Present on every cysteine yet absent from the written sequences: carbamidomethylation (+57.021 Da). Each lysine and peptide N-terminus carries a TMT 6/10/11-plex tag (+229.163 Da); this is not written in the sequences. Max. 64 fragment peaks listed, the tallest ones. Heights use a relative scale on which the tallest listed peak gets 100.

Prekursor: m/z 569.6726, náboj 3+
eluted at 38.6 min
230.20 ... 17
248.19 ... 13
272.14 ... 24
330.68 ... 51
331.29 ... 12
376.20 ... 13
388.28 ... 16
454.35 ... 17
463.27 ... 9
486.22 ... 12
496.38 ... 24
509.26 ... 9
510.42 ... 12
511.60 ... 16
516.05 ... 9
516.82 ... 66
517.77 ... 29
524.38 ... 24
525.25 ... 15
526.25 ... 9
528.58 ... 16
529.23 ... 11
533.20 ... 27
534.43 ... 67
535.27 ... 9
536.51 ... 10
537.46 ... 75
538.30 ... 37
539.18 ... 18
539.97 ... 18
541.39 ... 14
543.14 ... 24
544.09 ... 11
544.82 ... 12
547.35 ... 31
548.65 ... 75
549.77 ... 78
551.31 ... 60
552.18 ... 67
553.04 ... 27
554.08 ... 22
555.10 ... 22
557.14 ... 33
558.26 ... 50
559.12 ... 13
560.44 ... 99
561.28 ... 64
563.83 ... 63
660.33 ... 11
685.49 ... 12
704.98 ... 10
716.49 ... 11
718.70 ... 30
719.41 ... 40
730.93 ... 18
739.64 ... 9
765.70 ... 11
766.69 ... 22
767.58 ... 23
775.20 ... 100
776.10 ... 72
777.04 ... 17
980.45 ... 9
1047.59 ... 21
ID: KESEDQKR (0.90)
Modifications: only the fixed ones; Elemental formula: C64[13C]12H130N17[15N]3O23; Mass error: +1.7 ppm; Share of listed intensity explained: 12%; Organism: Homo sapiens; Observed mass: 1705.996 Da; Order taken from the database: K1-E2, S3-E4, Q6-R8
What each peak is: {"precursor-H2O+++": 563.83, "y3++": 330.68, "y6++": 496.38, "b5++": 524.38, "b5": 1047.59, "y4++": 388.28, "b2": 716.49, "y3": 660.33}

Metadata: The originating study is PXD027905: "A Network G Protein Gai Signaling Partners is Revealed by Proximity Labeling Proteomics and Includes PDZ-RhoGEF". organism=Homo sapiens. Protease: trypsin. MS instrument: Orbitrap Fusion | fragmentation: CID. Expect fragment mass errors of up to 0.5 m/z.